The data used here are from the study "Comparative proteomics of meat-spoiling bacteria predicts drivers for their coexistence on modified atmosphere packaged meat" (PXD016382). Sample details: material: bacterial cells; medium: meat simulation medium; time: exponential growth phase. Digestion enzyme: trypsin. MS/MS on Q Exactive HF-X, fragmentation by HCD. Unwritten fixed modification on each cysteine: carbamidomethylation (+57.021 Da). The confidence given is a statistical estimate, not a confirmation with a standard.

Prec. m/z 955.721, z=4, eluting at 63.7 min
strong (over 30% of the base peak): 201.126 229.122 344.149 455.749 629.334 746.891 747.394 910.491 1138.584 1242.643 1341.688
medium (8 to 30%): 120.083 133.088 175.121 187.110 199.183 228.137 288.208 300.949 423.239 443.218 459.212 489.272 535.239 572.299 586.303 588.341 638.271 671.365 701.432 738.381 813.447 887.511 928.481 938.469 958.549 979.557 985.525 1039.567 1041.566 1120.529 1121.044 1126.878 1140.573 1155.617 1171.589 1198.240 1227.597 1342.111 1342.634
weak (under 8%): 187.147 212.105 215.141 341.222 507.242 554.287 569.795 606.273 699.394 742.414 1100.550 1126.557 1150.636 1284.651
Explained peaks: 175.121 y(1); 423.239 y(3); 586.303 y(4); 699.394 y(5); 813.447 y(6); 910.491 y(7); 455.749 y(7)(2+); 1138.584 y(9); 569.795 y(9)(2+); 1126.557 y(28)(3+); 229.122 b(2); 344.149 b(3); 443.218 b(4); 201.126 a(2); 638.271 internal PFFMD; 120.083 imm(F)
Plausible peptides:
1. DIDVTTSNLVDISNKEHYPFFMDPMPNLYFTR, probable
Modifications: none; Chemical formula: C173H255N41O53S2; Calculated monoisotopic mass: 3818.7960 Da; Cleavages seen: 10 of 31; Source protein: Arginine deiminase (arcA, A0AAW9JM70); Protein positions: 129-160; Stretches of unproven order: D1-I2, T5-D23, P24-M25, F30-T31